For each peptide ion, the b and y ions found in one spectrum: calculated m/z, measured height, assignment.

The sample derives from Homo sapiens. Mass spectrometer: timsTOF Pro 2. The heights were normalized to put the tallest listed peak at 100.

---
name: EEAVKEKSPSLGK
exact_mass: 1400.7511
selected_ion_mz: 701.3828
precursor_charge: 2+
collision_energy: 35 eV
ms2:
  1085.547: 100  # b10
  814.430: 98  # b7
  845.473: 97  # y8
  588.335: 93  # y6
  1143.673: 90  # y11
  330.130: 88  # b3
  1072.636: 86  # y10
  973.568: 77  # y9
  1198.631: 77  # b11
  901.463: 73  # b8
  501.303: 71  # y5

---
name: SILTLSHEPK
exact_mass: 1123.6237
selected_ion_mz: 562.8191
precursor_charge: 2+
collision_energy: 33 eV
ms2:
  811.431: 100  # y7
  924.515: 82  # y8
  597.299: 65  # y5
  710.383: 61  # y6
  201.123: 55  # b2
  314.207: 50  # b3
  415.255: 49  # b4
  244.166: 48  # y2
  510.267: 43  # y4
  528.339: 27  # b5
  881.473: 24  # b8

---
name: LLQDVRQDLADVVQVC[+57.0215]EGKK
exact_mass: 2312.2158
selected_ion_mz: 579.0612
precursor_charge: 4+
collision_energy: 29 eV
ms2:
  621.302: 100  # y5
  470.261: 83  # b4
  581.300: 82  # y10++
  355.234: 66  # b3
  523.787: 54  # y9++
  634.336: 50  # b11++
  227.175: 44  # b2
  332.229: 41  # y3
  1267.664: 38  # b11
  848.429: 35  # y7
  720.371: 31  # y6
  1046.566: 28  # y9
  947.498: 25  # y8
  1161.593: 23  # y10

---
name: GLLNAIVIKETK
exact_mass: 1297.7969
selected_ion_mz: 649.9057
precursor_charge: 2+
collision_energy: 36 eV
ms2:
  717.451: 100  # y6
  505.298: 98  # y4
  830.535: 56  # y7
  248.160: 54  # y2
  398.240: 54  # b4
  901.572: 46  # y8
  582.361: 44  # b6
  618.382: 41  # y5
  1128.699: 39  # y10
  1015.615: 38  # y9
  469.277: 31  # b5
  681.429: 30  # b7
  1051.651: 28  # b10
  284.197: 25  # b3
  377.203: 24  # y3
  1152.699: 20  # b11

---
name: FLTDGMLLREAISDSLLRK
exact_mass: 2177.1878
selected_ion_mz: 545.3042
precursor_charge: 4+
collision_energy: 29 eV
ms2:
  524.286: 100  # b9++
  261.160: 88  # b2
  757.457: 80  # y13++
  851.488: 68  # y15++
  416.298: 57  # y3
  529.382: 55  # y4
  731.441: 55  # y6
  909.001: 55  # y16++
  818.473: 49  # y7
  616.414: 48  # y5
  931.557: 28  # y8

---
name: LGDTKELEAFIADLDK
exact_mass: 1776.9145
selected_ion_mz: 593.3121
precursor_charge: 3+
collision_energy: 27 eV
ms2:
  821.440: 100  # y7
  552.782: 87  # b10++
  443.729: 82  # b8++
  832.923: 80  # y15++
  515.282: 77  # b5
  490.251: 68  # y4
  479.248: 63  # b9++
  886.452: 61  # b8
  892.477: 58  # y8
  561.288: 55  # y5
  632.327: 55  # y11++
  957.489: 52  # b9
  644.325: 51  # b6
  1021.520: 49  # y9
  1104.557: 49  # b10
  757.409: 47  # b7
  411.224: 42  # y7++
  674.372: 41  # y6
  1263.647: 34  # y11

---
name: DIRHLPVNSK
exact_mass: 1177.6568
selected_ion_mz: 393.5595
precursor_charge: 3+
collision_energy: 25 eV
ms2:
  522.278: 100  # b4
  544.309: 36  # y5
  348.188: 31  # y3
  475.780: 26  # y8++
  447.256: 25  # y4
  385.219: 23  # b3
  318.185: 23  # b5++
  272.658: 22  # y5++
  416.245: 19  # b7++
  831.484: 14  # b7
  261.643: 13  # b4++
  635.362: 12  # b5
  657.393: 12  # y6

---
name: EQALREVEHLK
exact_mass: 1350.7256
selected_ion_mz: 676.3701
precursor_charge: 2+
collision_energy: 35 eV
ms2:
  1023.595: 100  # y8
  260.197: 99  # y2
  754.409: 90  # y6
  258.108: 88  # b2
  955.484: 75  # b8
  910.510: 63  # y7
  1092.543: 49  # b9
  1094.632: 47  # y9
  1205.627: 42  # b10

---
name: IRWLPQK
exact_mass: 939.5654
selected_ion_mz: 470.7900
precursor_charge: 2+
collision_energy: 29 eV
ms2:
  569.356: 100  # b4
  794.467: 48  # b6
  372.224: 22  # y3
  456.272: 22  # b3
  275.171: 21  # y2
  270.192: 21  # b2
  827.489: 13  # y6
  671.388: 12  # y5
  485.308: 10  # y4
  666.409: 9  # b5

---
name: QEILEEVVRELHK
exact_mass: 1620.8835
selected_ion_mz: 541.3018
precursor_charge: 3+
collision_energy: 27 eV
ms2:
  569.814: 100  # y9++
  626.356: 70  # y10++
  258.108: 54  # b2
  440.772: 47  # y7++
  738.396: 44  # b12++
  682.898: 42  # y11++
  505.293: 38  # y8++
  371.193: 27  # b3
  484.277: 27  # b4
  781.468: 21  # y6
  747.420: 21  # y12++
  880.536: 20  # y7
  682.399: 18  # y5
  1225.642: 7  # b10

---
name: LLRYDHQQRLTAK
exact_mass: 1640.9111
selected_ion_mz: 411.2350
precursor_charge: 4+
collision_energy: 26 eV
ms2:
  661.367: 100  # b5
  383.277: 83  # b3
  630.328: 73  # y10++
  588.383: 72  # y5
  605.826: 61  # b9++
  716.441: 59  # y6
  491.283: 51  # y8++
  662.368: 51  # b10++
  844.500: 51  # y7
  926.484: 23  # b7
  798.426: 22  # b6
  1096.586: 14  # y9

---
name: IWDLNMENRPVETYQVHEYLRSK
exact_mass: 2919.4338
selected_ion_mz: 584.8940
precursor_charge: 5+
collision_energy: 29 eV
ms2:
  466.751: 100  # y7++
  415.198: 87  # b3
  874.952: 83  # y14++
  528.282: 79  # b4
  580.315: 78  # y9++
  712.370: 72  # y11++
  666.393: 71  # y5
  795.436: 70  # y6
  661.846: 65  # y10++
  826.426: 63  # y13++
  1031.563: 50  # y8
  932.495: 38  # y7
  642.325: 34  # b5
  300.171: 34  # b2

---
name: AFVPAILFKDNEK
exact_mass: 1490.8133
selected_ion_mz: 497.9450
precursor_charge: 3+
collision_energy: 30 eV
ms2:
  633.320: 100  # y5
  587.827: 59  # y10++
  893.473: 56  # y7
  1077.594: 50  # y9
  1006.557: 49  # y8
  539.301: 48  # y9++
  390.198: 40  # y3
  505.225: 40  # y4
  780.389: 38  # y6

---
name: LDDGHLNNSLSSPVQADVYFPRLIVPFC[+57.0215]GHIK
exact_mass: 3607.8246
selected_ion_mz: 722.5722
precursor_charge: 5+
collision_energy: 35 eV
ms2:
  260.197: 100  # y2
  383.180: 90  # b7++
  483.717: 90  # b9++
  429.718: 80  # y7++
  1080.575: 77  # y18++
  966.428: 71  # b9
  792.448: 64  # y13++
  718.913: 61  # y12++
  981.027: 59  # y16++
  873.979: 58  # y14++
  923.513: 56  # y15++
  538.226: 54  # b5
  675.818: 53  # b13++
  1016.545: 47  # y17++
  761.376: 46  # y6
  882.413: 44  # b17++
  1070.582: 41  # y9
  1265.667: 37  # y22++
  614.308: 37  # y5
  651.310: 36  # b6
  931.948: 35  # b18++
  1253.576: 31  # b12
  1079.512: 31  # b10
  1166.544: 30  # b11
  725.352: 25  # b14++
  1130.109: 24  # y19++
  957.497: 22  # y8
  858.429: 12  # y7
  879.396: 7  # b8